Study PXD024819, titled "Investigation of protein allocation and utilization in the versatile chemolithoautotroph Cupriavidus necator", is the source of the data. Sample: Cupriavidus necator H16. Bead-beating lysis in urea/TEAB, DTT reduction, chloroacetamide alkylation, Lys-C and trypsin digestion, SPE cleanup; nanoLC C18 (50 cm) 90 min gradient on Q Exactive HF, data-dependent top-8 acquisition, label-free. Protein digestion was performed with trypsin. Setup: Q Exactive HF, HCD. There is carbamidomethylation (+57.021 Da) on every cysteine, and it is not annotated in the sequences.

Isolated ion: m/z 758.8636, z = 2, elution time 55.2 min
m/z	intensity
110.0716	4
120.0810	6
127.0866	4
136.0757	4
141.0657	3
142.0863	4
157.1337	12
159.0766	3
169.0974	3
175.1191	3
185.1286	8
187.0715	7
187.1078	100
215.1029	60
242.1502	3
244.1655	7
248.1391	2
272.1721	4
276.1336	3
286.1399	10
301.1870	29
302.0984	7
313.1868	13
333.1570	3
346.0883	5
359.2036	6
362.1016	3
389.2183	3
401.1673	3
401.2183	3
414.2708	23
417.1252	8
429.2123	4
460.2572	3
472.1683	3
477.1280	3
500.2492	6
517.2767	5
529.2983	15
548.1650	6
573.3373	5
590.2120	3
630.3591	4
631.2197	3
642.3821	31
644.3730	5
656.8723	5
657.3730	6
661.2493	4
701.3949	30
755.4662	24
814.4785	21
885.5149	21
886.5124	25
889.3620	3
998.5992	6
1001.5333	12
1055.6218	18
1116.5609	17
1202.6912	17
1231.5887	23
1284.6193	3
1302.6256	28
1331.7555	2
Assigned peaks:
159.0766,int AD-CO
187.0715,int AD
187.1078,a2
215.1029,b2
244.1655,y2
286.1399,b3
301.1870,y3
302.0984,int ADD
346.0883,int DDD
362.1016,int DDM
401.1673,b4
414.2708,y4
417.1252,int ADDD
477.1280,int DDDM
529.2983,y5
631.2197,b6
642.3821,y6
755.4662,y7
886.5124,y8
1001.5333,y9
1116.5609,y10
1231.5887,y11
1284.6193,y12-H2O
1302.6256,y12
Best match: DVADDDMILDIGPK
Match confidence: 0.99
Elemental formula: C64H105N15O25S; Theoretical neutral mass: 1515.7127 Da; Mass error: -0.0 ppm; Intensity explained: 63%